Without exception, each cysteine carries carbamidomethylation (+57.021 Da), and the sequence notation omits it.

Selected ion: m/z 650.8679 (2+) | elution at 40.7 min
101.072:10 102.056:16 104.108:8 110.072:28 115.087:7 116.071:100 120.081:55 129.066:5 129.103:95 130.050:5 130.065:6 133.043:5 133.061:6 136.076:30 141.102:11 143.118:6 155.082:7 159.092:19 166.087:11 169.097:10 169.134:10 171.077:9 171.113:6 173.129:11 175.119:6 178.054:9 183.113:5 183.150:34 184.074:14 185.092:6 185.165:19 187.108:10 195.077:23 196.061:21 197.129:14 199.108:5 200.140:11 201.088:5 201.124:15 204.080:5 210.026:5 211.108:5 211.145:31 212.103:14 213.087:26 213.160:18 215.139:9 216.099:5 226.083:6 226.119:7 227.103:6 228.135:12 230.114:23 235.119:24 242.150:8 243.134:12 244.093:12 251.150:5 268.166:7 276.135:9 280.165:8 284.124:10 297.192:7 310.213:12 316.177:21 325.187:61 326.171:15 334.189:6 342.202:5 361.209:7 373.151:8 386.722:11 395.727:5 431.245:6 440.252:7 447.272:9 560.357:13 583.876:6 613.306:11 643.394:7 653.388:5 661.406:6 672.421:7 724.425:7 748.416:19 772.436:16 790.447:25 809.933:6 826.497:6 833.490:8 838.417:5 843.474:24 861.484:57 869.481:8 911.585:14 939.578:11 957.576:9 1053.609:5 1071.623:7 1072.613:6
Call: HPVLLTEAPLNP
Conf.: 0.99
Other candidates: n/a
Molecular formula: C60H97N15O17
Precursor mass error: +2.0 ppm
Explained intensity: 40%
Cleavages seen: 9 of 11
Cleavage: one end was not made by the enzyme
Annotation: y1+ at 116.07, y2+ at 230.11, y4+ at 440.25, b2+ at 235.12, b3+ at 334.19, b4+ at 447.27, b5+ at 560.36, b6+ at 661.41, b7+ at 790.45, b7++ at 395.73, b8+ at 861.48, b8++ at 431.25, b10+ at 1071.62, y2-H2O+ at 212.10, y2-NH3+ at 213.09, y3-H2O+ at 325.19, y3-NH3+ at 326.17, b3-H2O+ at 316.18, b6-H2O+ at 643.39, b7-H2O+ at 772.44, b7-H2O++ at 386.72, b8-H2O+ at 843.47, b10-H2O+ at 1053.61, a8+ at 833.49, PVL internal at 310.21, PVLLTE internal at 653.39, imm E at 102.06, imm H at 110.07

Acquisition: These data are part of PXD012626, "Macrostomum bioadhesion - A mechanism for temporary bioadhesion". Sample species: Macrostomum lignano. Digest: Lys-N. Spectra were recorded on Q Exactive using HCD fragmentation.